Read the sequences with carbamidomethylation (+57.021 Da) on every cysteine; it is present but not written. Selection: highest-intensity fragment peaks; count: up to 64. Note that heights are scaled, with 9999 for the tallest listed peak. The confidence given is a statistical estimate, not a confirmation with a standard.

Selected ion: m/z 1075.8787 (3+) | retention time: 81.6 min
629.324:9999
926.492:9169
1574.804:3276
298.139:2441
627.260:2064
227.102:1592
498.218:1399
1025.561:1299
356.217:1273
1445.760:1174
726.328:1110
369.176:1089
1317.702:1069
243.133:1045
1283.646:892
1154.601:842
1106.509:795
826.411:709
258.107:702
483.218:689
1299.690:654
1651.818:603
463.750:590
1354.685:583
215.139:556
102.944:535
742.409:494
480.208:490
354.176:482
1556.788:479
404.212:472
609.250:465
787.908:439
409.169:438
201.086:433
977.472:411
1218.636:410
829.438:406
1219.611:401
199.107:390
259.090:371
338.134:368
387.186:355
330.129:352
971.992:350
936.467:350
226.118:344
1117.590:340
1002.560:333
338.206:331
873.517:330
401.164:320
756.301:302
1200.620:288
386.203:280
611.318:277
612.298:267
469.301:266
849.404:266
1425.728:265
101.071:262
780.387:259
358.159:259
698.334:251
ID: EIILPAHVEDTVQEPEAAEEVPSIPQQEK
Match confidence: almost certain
Calculated monoisotopic mass: 3224.6089 Da | Precursor mass error: +1.7 ppm | Share of listed intensity explained: 90% | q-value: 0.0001 | Species: Marchantia polymorpha | Order not fixed by the main ion series: E1-I2, P5-V8, P15-E16, P25-Q26, Q27-K29
Peak assignments: y5 = 629.324, y8 = 926.492, b14 = 1574.804, int(PEA) = 298.139, int(PEAAEE) = 627.260, int(EP) = 227.102, int(PEAAE) = 498.218, y9 = 1025.561, b3 = 356.217, b13 = 1445.760, int(PEAA) = 369.176, b12 = 1317.702, b2 = 243.133, y11 = 1283.646, y10 = 1154.601, y15++ = 826.411, int(QE) = 258.107, int(PQQE) = 483.218, b12-H2O = 1299.690, y15 = 1651.818, y8++ = 463.750, y12 = 1354.685, a2 = 215.139, y6 = 742.409, int(PQQ) = 354.176, b14-H2O = 1556.788, y3 = 404.212, b14++ = 787.908, int(EA) = 201.086, b11 = 1218.636, y7 = 829.438, int(EP-CO) = 199.107, int(EE) = 259.090, y3-NH3 = 387.186, int(AEE) = 330.129, b18++ = 971.992, b17++ = 936.467, int(PQ) = 226.118, b10 = 1117.590, b9 = 1002.560, b3-H2O = 338.206, b8 = 873.517, int(EAAE) = 401.164, b11-H2O = 1200.620, y3-H2O = 386.203, y5-H2O = 611.318, y5-NH3 = 612.298, b4 = 469.301, y13 = 1425.728, immonium Q = 101.071, int(EEV) = 358.159

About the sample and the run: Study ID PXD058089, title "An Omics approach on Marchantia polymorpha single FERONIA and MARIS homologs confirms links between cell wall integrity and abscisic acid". Sample species: Marchantia polymorpha. Sample conditions: run type: fraction series; material: thallus with rhizoids; pooled conditions: Tak-1, Tak-2, Mpfer-1, Mpmri-1; extract: strong cation exchange fractionation; fraction: SCX fraction 5. The protease used was trypsin. Data were collected with HCD fragmentation on Q Exactive Plus.